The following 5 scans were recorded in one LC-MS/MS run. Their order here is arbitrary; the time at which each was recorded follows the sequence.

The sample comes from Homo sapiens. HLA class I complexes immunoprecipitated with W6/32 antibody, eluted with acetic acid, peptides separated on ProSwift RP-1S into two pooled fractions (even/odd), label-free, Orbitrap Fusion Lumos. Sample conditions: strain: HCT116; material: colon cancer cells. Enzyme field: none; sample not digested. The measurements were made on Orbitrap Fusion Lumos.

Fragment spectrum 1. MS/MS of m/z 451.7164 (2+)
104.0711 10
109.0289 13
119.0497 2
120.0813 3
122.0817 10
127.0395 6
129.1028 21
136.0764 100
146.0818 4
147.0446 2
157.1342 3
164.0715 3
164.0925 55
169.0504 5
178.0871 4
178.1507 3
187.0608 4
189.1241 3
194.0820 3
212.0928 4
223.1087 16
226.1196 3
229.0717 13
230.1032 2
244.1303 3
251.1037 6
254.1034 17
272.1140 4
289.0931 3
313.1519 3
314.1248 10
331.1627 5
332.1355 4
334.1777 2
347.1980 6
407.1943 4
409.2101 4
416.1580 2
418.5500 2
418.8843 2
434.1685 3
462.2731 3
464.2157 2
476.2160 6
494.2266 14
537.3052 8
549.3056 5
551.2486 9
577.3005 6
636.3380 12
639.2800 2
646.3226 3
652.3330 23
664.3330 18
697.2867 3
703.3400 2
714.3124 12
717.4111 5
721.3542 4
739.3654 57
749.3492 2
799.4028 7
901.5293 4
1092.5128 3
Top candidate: YSDKYGLG
Conf.: very high, 99%
Peaks accounted for: [(136.0764, "imm. Y"), (189.1241, "y2"), (223.1087, "a2"), (244.1303, "int DK"), (251.1037, "b2"), (313.1519, "int SDK-H2O"), (331.1627, "int SDK"), (334.1777, "int YGL"), (407.1943, "int DKY"), (409.2101, "y4"), (462.2731, "int KYGL"), (464.2157, "int DKYG"), (476.2160, "b4-H2O"), (494.2266, "b4"), (537.3052, "y5"), (639.2800, "b5-H2O"), (652.3330, "y6"), (697.2867, "b6-NH3"), (714.3124, "b6"), (721.3542, "y7-H2O"), (739.3654, "y7")]
tR = 41.2 min

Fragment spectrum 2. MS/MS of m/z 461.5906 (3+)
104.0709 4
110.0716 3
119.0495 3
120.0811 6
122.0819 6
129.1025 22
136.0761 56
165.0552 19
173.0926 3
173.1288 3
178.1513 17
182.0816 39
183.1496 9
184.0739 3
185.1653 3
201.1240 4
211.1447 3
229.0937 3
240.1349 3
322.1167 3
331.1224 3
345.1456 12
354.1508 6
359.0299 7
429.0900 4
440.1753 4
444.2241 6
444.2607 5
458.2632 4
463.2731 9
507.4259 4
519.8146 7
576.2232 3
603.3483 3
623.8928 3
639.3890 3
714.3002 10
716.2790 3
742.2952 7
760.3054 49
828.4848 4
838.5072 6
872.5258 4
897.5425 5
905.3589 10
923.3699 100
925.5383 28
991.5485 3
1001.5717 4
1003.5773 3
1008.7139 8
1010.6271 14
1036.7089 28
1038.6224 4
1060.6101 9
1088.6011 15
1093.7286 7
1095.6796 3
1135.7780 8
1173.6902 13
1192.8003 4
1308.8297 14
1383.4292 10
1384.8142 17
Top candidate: ISEKIKEPLYY
Conf.: very high, 99%
Peaks accounted for: [(136.0761, "imm. Y"), (173.1288, "a2"), (182.0816, "y1"), (201.1240, "b2"), (345.1456, "y2"), (458.2632, "b4"), (463.2731, "b8 2+"), (519.8146, "b9 2+"), (828.4848, "b7"), (897.5425, "a8"), (925.5383, "b8"), (1010.6271, "a9"), (1038.6224, "b9")]
tR = 49.0 min

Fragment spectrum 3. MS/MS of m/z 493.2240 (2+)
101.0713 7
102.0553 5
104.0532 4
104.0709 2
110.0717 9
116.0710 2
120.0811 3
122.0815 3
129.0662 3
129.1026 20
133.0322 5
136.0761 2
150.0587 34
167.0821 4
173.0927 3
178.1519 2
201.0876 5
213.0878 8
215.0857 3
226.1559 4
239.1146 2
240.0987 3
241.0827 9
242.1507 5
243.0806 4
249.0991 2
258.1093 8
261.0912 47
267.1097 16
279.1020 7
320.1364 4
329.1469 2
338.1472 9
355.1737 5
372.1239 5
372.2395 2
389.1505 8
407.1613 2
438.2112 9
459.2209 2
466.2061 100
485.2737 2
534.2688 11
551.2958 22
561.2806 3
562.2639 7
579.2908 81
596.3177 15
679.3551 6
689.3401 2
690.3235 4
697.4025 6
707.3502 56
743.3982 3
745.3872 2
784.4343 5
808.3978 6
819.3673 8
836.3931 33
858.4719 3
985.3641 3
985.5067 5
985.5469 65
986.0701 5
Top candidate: HEAQIQEM
Conf.: very high, 99%
Peaks accounted for: [(101.0713, "imm. Q"), (102.0553, "imm. E"), (104.0532, "imm. M"), (110.0717, "imm. H"), (150.0587, "y1"), (173.0927, "int EA-CO"), (201.0876, "int EA"), (239.1146, "a2"), (240.0987, "int QE-H2O"), (242.1507, "int QI"), (249.0991, "b2-H2O"), (258.1093, "int QE"), (261.0912, "y2-H2O"), (267.1097, "b2"), (279.1020, "y2"), (320.1364, "b3-H2O"), (329.1469, "int EAQ"), (338.1472, "b3"), (389.1505, "y3-H2O"), (407.1613, "y3"), (438.2112, "a4"), (466.2061, "b4"), (551.2958, "a5"), (561.2806, "b5-H2O"), (562.2639, "b5-NH3"), (579.2908, "b5"), (679.3551, "a6"), (689.3401, "b6-H2O"), (690.3235, "b6-NH3"), (707.3502, "b6"), (808.3978, "a7"), (819.3673, "b7-NH3"), (836.3931, "b7")]
tR = 35.5 min

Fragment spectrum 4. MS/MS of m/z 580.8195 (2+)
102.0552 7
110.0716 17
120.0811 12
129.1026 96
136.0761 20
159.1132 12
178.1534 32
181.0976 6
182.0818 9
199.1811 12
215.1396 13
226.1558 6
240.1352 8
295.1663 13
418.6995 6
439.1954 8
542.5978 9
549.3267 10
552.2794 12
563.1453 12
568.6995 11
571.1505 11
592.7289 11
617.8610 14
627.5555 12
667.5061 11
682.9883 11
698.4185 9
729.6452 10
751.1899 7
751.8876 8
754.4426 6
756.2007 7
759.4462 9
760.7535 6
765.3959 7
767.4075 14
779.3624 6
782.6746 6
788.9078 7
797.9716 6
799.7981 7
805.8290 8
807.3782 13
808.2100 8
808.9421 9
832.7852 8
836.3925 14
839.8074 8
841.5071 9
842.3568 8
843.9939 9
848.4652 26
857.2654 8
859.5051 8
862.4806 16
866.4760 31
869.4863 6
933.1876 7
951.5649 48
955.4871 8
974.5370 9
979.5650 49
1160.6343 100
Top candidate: VSDHISKVLY
Conf.: very high, 99%
Peaks accounted for: [(110.0716, "imm. H"), (136.0761, "imm. Y"), (159.1132, "a2"), (182.0818, "y1"), (295.1663, "y2"), (439.1954, "b4"), (552.2794, "b5"), (767.4075, "b7"), (848.4652, "b8-H2O"), (859.5051, "y7"), (866.4760, "b8"), (951.5649, "a9"), (974.5370, "y8"), (979.5650, "b9"), (1160.6343, "prec")]
tR = 43.1 min

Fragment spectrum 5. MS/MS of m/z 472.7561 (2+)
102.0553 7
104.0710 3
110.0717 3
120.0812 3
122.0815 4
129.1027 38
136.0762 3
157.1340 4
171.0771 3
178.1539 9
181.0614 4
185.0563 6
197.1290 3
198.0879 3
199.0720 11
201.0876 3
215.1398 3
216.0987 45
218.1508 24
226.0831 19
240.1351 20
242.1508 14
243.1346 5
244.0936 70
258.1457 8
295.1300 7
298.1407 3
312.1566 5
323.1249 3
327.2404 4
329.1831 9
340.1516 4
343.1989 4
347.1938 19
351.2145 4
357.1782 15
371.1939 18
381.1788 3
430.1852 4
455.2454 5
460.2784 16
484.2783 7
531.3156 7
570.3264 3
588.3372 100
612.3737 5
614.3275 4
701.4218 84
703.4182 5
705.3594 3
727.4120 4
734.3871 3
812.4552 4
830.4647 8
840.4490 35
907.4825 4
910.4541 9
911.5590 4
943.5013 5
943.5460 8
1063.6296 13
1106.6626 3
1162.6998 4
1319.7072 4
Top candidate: NEIGAIEKA
Conf.: very high, 99%
Peaks accounted for: [(102.0553, "imm. E"), (215.1398, "int EI-CO"), (216.0987, "a2"), (218.1508, "y2"), (226.0831, "b2-H2O"), (240.1351, "int EK-H2O"), (242.1508, "int IGA"), (243.1346, "int EI"), (244.0936, "b2"), (258.1457, "int EK"), (329.1831, "a3"), (340.1516, "b3-NH3"), (347.1938, "y3"), (351.2145, "y7 2+"), (357.1782, "b3"), (371.1939, "int EIGA"), (460.2784, "y4"), (531.3156, "y5"), (570.3264, "y6-H2O"), (588.3372, "y6"), (701.4218, "y7"), (812.4552, "y8-H2O"), (830.4647, "y8")]
tR = 41.1 min